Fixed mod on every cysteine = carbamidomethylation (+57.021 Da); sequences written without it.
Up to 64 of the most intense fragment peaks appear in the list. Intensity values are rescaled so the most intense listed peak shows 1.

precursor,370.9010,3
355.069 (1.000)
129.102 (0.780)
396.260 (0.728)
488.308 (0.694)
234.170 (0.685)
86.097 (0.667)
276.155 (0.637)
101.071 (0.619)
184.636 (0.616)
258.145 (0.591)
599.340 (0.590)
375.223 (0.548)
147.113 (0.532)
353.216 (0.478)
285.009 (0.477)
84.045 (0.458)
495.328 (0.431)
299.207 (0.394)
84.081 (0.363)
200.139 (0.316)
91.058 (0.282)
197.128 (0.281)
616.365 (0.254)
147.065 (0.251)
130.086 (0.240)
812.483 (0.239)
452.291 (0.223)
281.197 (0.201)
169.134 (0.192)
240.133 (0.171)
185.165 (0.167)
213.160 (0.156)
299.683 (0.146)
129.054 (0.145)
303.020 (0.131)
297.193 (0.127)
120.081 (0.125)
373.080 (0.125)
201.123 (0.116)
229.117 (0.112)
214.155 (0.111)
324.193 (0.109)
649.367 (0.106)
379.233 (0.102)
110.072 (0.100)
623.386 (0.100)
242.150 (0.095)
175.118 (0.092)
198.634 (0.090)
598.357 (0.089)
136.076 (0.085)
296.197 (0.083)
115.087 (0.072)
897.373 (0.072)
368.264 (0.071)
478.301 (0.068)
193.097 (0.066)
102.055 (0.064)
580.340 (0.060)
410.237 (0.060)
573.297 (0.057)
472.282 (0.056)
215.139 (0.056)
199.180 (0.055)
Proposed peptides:
1. AKVPVQLVEK (high)
Mods: none | Error: +0.3 ppm | Measured neutral mass: 1109.681 Da | Order not fixed by the main ion series: A1-K2
Peaks accounted for:
y1	147.11
y2	276.16
y3	375.22
y4	488.31
y5	616.37
y7	812.48
b2	200.14
b3	299.21
b4	396.26
b4(2+)	198.63
b5	495.33
b6	623.39
y1-18	129.10
y1-17	130.09
y2-18	258.15
y5-18	598.36
y5-17	599.34
y5-18(2+)	299.68
b3-18	281.20
b4-17	379.23
b5-17	478.30
a4	368.26
VP-28 internal	169.13
LV-28 internal	185.17
VP internal	197.13
VE-28 internal	201.12
LV internal	213.16
QL-28 internal	214.16
VE internal	229.12
QL internal	242.15
VPV internal	296.20
imm. E-18	84.05
imm. K-17	84.08
imm. L/I	86.10
imm. Q	101.07
imm. E	102.06

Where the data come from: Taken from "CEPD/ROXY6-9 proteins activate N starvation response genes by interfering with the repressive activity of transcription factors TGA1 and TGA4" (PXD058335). The sample was prepared from Arabidopsis thaliana. Conditions of this sample: strain: Col-0; material: root; treatment: biotin 150 µM, 1 h; extract: streptavidin pull-down of biotinylated proteins. The enzyme used for digestion was trypsin. The mass spectrometer used for acquisition was Q Exactive HF. Where isotope peaks gave a fragment's charge, it was converted to its singly charged m/z.